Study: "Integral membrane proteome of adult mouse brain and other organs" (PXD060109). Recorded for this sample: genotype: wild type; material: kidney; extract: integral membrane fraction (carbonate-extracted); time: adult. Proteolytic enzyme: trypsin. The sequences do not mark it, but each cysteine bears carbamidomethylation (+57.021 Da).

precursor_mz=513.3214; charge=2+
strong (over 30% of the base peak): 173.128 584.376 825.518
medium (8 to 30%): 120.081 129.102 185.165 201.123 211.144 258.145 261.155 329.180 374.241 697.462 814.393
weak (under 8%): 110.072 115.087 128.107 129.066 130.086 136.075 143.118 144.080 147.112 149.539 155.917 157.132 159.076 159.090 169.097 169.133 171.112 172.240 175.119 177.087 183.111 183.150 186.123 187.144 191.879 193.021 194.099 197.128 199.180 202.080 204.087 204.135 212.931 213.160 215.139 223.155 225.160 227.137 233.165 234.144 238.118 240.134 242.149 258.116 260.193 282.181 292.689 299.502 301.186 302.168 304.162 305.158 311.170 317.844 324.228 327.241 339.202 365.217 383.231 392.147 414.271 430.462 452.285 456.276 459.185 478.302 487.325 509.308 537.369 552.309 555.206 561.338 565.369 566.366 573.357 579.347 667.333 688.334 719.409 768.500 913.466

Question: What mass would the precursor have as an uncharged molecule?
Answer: Subtract 1.00728 from the m/z and multiply the result by 2: 1024.628 Da.

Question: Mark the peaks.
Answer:
y1	147.112
y2	204.135
y3	261.155
y4	374.241
y5	487.325
y6	584.376
y6^2	292.689
y7	697.462
y8	768.500
y9	825.518
b2	201.123
b3	258.145
b4	329.180
y1-H2O	129.102
y1-NH3	130.086
y2-H2O	186.123
b2-H2O	183.111
b3-H2O	240.134
b4-H2O	311.170
a2	173.128
a4	301.186
int. GA	129.066
int. LG-CO	143.118
int. LG	171.112
int. IP-CO	183.150
int. IP	211.144
int. LGA	242.149
int. AIP	282.181
int. IPI	324.228
int. GAIP	339.202

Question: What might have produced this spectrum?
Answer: SLGAIPILGGK
Estimated confidence: 99%
Also possible: none in contention

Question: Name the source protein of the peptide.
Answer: Solute carrier family 15 member 2 (Slc15a2, Q9ES07), residues 129 to 139.